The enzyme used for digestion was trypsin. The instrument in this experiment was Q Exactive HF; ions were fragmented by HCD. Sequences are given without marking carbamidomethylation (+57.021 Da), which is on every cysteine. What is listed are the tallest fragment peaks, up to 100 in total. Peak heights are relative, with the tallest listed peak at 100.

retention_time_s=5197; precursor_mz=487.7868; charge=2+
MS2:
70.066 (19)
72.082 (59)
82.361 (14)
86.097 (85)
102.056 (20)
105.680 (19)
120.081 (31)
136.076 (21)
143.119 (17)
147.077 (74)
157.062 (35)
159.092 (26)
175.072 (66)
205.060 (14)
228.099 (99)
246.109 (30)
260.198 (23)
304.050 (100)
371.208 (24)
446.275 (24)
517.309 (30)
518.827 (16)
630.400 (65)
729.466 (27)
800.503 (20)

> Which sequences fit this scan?
SSAVLAWLK (confident, 99%)

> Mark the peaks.
y2 (260.198); y3 (446.275); y4 (517.309); y5 (630.400); y6 (729.466); y7 (800.503); b2 (175.072); b3 (246.109); b2-18 (157.062); b3-18 (228.099); a2 (147.077); int LAW (371.208); immonium V (72.082); immonium L/I (86.097); immonium W (159.092)

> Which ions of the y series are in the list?
y2, y3, y4, y5, y6 and y7.

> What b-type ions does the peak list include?
b2 and b3.